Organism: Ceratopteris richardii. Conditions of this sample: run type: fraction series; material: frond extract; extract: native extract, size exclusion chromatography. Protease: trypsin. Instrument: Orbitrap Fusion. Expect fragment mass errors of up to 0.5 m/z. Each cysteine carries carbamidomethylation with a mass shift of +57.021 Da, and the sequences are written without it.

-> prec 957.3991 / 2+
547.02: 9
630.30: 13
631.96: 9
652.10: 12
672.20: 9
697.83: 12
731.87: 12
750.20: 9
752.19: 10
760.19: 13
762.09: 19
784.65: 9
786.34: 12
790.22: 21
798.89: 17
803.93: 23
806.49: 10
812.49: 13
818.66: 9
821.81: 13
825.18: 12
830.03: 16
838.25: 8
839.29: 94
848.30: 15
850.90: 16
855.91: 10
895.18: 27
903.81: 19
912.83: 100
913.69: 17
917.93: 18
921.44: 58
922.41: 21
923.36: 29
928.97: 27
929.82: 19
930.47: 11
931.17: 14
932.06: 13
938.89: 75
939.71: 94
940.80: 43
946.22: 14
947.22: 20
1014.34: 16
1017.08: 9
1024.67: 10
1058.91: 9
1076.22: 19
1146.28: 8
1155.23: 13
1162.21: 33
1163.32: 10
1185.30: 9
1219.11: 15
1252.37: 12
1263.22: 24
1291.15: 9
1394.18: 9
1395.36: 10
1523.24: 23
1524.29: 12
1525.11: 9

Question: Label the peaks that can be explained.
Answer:
* 752.19 = y(7)
* 760.19 = b(7)
* 830.03 = b(8)-NH3
* 839.29 = b(16)-H2O++
* 912.83 = b(17)++
* 946.22 = b(9)
* 1162.21 = b(11)
* 1163.32 = b(11) iso1
* 1263.22 = b(12)
* 1394.18 = b(13)
* 1523.24 = b(14)
* 1524.29 = b(14) iso1

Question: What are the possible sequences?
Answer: KGDSQDESVDTTMETAEA, very strong, 99%

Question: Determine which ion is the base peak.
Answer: Identity of m/z 912.83: b(17)++ - the first 17 residues (KGDSQDESVDTTMETAE), charge 2+.

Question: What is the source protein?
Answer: ERBB-3 BINDING PROTEIN 1 (KP509_06G082300, A0A8T2UPR5), residues 374 to 391.

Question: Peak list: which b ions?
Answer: b7, b9, b11, b12, b13, b14 and b17.

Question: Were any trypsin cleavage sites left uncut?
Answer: The sequence shows 1: after K1.